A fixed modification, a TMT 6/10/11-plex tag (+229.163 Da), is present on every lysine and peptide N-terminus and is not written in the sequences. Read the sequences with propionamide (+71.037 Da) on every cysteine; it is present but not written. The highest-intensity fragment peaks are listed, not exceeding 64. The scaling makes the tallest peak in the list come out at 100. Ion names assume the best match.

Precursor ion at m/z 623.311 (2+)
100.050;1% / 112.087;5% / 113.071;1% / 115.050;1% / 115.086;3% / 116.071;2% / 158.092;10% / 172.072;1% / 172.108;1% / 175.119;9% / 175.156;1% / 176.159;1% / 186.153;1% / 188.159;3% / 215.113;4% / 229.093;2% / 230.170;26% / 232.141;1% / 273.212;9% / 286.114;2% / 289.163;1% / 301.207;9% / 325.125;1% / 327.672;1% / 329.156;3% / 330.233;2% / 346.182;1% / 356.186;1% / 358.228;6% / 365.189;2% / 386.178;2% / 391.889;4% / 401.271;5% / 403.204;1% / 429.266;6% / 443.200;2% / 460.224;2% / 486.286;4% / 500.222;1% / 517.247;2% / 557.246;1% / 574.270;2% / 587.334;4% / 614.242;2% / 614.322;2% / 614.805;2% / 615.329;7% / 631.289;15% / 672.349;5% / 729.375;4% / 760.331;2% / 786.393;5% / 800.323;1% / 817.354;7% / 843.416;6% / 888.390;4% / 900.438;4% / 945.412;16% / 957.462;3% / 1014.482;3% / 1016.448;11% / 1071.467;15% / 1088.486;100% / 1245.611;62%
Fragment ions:
- 175.12: y1
- 232.14: y2
- 289.16: y3
- 346.18: y4
- 403.20: y5
- 460.22: y6
- 517.25: y7
- 574.27: y8
- 631.29: y9
- 760.33: y10
- 817.35: y11
- 888.39: y12
- 945.41: y13
- 301.21: b1
- 358.23: b2
- 429.27: b3
- 486.29: b4
- 615.33: b5
- 672.35: b6
- 729.38: b7
- 786.39: b8
- 843.42: b9
- 900.44: b10
- 957.46: b11
- 1014.48: b12
- 158.09: y1-NH3
- 215.11: y2-NH3
- 329.16: y4-NH3
- 386.18: y5-NH3
- 443.20: y6-NH3
- 500.22: y7-NH3
- 557.25: y8-NH3
- 800.32: y11-NH3
- 273.21: a1
- 330.23: a2
- 401.27: a3
- 587.33: a5
- 1245.61: parent
- 172.07: internal-GGG
- 229.09: internal-GGGG
- 112.09: imm R-NH3
- 230.17: tag ion
Interpretation: AGAGEGGGGGGGGR
ID confidence: 99%
Modified residues: only the fixed ones
Monoisotopic mass: 1244.6061 Da
Share of listed intensity explained: 63%
Cleavages seen: 13 of 13
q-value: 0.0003
Protein match: Inactive phospholipase C-like protein 2 (Plcl2, Q8K394)
Protein positions: 29-42
Taxon: Mus musculus
Order not shown by the fragments: none

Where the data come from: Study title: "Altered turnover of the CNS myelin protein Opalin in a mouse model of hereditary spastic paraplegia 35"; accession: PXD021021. Organism: Mus musculus. The study asks how loss of fatty acid 2-hydroxylase (FA2H), the cause of spastic paraplegia 35, changes the protein make-up of central nervous system myelin. Brain myelin from wild-type and FA2H knockout mice aged 6, 13 and 17 months was compared by TMT-labelled quantitative proteomics. Experimental condition: material: brain myelin; mixed conditions: wild type and FA2H knockout at 6, 13 and 17 months. Peptides were produced with trypsin as the protease. MS used: LTQ Orbitrap Velos. Processing: isotope clusters collapsed and converted to charge 1; other peaks left as measured.